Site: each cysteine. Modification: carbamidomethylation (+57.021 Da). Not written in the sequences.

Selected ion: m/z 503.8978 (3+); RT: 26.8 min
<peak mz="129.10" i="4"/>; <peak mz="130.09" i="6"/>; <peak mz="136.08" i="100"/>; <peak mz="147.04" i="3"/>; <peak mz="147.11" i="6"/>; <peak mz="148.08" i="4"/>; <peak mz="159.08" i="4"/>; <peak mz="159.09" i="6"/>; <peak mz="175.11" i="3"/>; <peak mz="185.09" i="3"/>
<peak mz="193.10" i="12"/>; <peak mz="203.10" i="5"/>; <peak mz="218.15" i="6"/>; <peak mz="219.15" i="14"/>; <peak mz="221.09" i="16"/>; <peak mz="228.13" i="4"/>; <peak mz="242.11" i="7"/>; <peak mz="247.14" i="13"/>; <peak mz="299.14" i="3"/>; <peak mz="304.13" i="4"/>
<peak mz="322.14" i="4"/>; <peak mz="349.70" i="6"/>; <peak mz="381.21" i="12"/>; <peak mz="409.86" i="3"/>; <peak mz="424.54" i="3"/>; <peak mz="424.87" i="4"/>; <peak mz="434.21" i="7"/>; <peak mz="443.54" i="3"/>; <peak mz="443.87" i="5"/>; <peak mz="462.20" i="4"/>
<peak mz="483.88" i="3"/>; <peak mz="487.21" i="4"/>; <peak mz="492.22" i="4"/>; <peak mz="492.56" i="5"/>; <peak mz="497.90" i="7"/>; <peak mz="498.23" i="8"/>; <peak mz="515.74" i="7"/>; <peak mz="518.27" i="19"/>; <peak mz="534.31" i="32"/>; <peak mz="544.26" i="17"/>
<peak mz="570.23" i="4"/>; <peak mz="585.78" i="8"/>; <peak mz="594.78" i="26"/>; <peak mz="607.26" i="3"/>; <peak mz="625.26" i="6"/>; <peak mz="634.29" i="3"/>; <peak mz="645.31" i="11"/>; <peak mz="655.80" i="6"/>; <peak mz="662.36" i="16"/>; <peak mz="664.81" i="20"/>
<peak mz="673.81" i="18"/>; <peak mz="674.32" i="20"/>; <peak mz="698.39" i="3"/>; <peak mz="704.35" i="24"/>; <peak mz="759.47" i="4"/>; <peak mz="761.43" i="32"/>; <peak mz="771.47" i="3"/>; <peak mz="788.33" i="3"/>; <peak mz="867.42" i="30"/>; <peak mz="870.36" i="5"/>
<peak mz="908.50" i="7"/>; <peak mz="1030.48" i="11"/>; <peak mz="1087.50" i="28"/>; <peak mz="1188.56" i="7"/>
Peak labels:
ion	m/z
y1-H2O	129.10
y1-NH3	130.09
immonium Y	136.08
y1	147.11
int. GT	159.08
immonium W	159.09
int. TT-CO	175.11
int. TT-H2O	185.09
a2	193.10
int. TT	203.10
y2	218.15
b2	221.09
b3-H2O	304.13
b3	322.14
y3	381.21
y6^2+	434.21
b5-H2O	462.20
int. YWH	487.21
prec-H2O^3+	497.90
prec-H2O^3+ M+1	498.23
y7^2+	515.74
y4	518.27
y8^2+	544.26
y9-H2O^2+	585.78
y9^2+	594.78
b6-H2O	625.26
y10^2+	645.31
y11-H2O^2+	664.81
y11^2+	673.81
y11^2+ M+1	674.32
y5	704.35
b7-H2O	788.33
y6	867.42
y7	1030.48
y8	1087.50
y9	1188.56
Peptide candidates:
#1 YGTTGYYWHYAK (0.99)
PTMs: none
Theoretical neutral mass: 1508.6725 Da
Backbone bonds with an ion: 11 of 11
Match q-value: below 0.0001
Protein: Heme-binding protein A (hbpA, A0A0D8FTQ9)
Species: Ferrimicrobium acidiphilum
Observed mass: 1508.672 Da
Termini: one end was not made by the enzyme
Order taken from the database: none

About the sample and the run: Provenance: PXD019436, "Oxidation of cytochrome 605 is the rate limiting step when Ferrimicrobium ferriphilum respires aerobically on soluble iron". Taxonomy: Ferrimicrobium acidiphilum DSM 19497. Sample details: strain: DSM 19497; material: cells. Cleaved with trypsin. MS/MS on Orbitrap Fusion, fragmentation by HCD.